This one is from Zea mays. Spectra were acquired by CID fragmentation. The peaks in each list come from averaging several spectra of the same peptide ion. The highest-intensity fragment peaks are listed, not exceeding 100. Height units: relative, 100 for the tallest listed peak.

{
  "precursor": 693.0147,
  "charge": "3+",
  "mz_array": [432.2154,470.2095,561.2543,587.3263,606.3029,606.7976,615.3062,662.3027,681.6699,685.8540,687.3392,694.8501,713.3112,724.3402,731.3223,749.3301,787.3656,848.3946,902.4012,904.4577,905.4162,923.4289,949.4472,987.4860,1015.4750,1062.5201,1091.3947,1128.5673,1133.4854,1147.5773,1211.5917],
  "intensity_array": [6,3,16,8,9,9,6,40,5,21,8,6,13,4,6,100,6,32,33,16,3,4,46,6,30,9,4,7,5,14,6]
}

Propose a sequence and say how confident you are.
EKLEESADILTVSTEQER - very strong, 99%

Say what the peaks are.
| m/z | ion |
|---|---|
| 432.22 | y_3 |
| 561.25 | y_4 |
| 662.30 | y_5 |
| 749.33 | y_6 |
| 848.39 | y_7 |
| 949.45 | y_8 |
| 1062.52 | y_9 |
| 787.37 | b_7 |
| 902.40 | b_8 |
| 1015.48 | b_9 |
| 1128.57 | b_10 |
| 615.31 | b_11^2+ |
| 731.32 | y_6-H2O |
| 1211.59 | b_11-H2O |
| 606.30 | b_11-H2O^2+ |
| 606.80 | b_11-NH3^2+ |
| 987.49 | a_9 |
| 687.34 | prec-NH3^3+ |

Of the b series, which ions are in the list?
b7, b8, b9, b10 and b11.